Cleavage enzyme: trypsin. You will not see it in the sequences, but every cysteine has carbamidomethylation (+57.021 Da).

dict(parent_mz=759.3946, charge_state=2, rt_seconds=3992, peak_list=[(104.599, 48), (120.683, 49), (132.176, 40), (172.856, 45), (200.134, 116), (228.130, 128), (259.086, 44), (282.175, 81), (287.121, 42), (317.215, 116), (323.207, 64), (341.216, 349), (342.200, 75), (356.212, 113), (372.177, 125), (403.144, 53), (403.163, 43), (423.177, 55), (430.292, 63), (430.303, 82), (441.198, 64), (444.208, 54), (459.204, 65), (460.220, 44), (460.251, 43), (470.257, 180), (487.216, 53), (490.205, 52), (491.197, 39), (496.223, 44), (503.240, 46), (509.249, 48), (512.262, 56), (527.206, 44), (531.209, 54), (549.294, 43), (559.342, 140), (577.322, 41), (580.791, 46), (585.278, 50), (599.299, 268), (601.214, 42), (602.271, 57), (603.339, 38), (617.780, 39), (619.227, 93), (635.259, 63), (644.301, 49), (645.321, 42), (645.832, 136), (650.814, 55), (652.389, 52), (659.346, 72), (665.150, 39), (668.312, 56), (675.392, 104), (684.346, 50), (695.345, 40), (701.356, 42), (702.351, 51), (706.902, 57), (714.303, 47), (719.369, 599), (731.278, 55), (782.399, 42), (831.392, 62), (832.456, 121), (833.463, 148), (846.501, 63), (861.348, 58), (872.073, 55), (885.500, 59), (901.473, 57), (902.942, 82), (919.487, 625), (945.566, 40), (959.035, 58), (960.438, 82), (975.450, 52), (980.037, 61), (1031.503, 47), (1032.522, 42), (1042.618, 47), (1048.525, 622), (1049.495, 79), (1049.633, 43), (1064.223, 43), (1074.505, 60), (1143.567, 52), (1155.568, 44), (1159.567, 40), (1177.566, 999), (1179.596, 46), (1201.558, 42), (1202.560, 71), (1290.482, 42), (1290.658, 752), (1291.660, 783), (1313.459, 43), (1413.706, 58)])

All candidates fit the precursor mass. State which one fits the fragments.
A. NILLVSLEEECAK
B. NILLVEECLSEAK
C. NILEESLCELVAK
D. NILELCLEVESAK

NILEESLCELVAK, candidate C. Matching b and y ions: 4 for A, 4 for B, 15 for C and 6 for D.

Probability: 99%
Fragment matches:
317.215	y3
430.303	y4
559.342	y5
719.369	y6
832.456	y7
919.487	y8
460.251	y8 2+
1048.525	y9
1177.566	y10
1290.658	y11
645.832	y11 2+
228.130	b2
341.216	b3
470.257	b4
599.299	b5
1201.558	b10
701.356	y6-H2O
702.351	y6-NH3
901.473	y8-H2O
1031.503	y9-NH3
1159.567	y10-H2O
323.207	b3-H2O
668.312	b6-H2O
782.399	b7-NH3
200.134	a2
342.200	int. ELV
372.177	int. LEE
403.163	int. LCE
459.204	int. LEES
1291.660	y11 isotope